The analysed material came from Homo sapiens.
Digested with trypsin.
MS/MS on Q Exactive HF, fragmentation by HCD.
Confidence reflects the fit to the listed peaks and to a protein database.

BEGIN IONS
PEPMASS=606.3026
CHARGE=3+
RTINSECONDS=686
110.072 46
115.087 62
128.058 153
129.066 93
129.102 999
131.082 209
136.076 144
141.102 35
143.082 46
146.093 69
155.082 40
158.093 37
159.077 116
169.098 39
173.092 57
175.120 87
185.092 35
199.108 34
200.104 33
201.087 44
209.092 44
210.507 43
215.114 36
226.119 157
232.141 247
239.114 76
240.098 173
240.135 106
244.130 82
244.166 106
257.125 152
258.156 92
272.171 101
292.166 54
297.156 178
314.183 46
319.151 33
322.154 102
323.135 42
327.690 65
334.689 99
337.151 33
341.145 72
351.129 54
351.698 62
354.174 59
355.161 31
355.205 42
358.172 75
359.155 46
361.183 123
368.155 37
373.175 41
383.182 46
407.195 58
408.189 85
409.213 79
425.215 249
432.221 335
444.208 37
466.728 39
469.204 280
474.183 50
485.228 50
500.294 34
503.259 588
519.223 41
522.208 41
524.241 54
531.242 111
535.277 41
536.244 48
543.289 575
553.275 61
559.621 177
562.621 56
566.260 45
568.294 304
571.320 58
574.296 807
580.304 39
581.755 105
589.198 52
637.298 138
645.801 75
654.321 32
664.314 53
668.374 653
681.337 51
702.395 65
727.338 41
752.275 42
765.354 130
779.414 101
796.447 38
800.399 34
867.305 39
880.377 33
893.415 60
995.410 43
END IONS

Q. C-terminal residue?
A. Lysine [K].

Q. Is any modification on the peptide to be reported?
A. None to report.

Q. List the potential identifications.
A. DPQQPAQQQQPAQQPK
Confidence: secure, 99%
Runners-up: none in contention

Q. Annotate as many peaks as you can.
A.
y1-H2O	129.102
a2	185.092
y2	244.166
b3-H2O	323.135
y6^2	334.689
b3	341.145
b4	469.204
b5	566.260
y5	571.320
b6	637.298
y6	668.374
b7	765.354
y7-NH3	779.414
b8	893.415

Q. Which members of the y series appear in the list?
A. y2, y5 and y6.